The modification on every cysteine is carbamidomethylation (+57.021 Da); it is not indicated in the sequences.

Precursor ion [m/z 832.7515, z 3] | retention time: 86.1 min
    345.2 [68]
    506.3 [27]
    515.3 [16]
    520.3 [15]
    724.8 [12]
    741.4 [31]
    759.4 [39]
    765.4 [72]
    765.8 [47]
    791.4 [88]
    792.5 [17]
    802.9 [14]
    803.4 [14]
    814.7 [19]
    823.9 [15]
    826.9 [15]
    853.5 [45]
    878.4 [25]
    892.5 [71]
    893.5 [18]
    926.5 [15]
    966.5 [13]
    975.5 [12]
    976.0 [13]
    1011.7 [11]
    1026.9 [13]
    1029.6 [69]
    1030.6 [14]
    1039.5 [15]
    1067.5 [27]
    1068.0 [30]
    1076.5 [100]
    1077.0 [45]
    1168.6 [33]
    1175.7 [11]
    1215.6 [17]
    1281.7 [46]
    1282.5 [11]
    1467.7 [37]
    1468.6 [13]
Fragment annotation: 345.2 y3+; 791.4 y7+; 892.5 y8+; 1029.6 y9+; 515.3 y9++; 1215.6 y10+; 878.4 y15++; 765.4 y20+++; 741.4 b7+; 926.5 b9+; 1039.5 b10+; 520.3 b10++; 1168.6 b11+; 1281.7 b12+; 1467.7 b13+; 802.9 b14++; 853.5 b15++; 1026.9 b18++; 1076.5 b19++; 1175.7 b21++; 1067.5 b19-H2O++; 826.9 p-H2O+++; 792.5 y7+ isotope; 893.5 y8+ isotope; 1030.6 y9+ isotope; 1282.5 b12+ isotope; 1468.6 b13+ isotope
Top hit: SDGRPIDANIELWHTPSYVPTK
Reliability: 0.99
Molecular formula: C112H170N30O35; Bonds covered: 12 of 21; Protein match: Uncharacterized protein (AB1Y20_016722, A0AB34IBW7); Residues: 78-99; Protein's organism: Prymnesium parvum; Precursor neutral mass: 2495.233 Da

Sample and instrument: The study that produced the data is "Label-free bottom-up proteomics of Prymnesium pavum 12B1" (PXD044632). The sample comes from Prymnesium parvum. Digestion of the proteins employed trypsin. The instrument in this experiment was Orbitrap Fusion; ions were fragmented by CID. The fragment scans are low resolution (about ±0.5 m/z).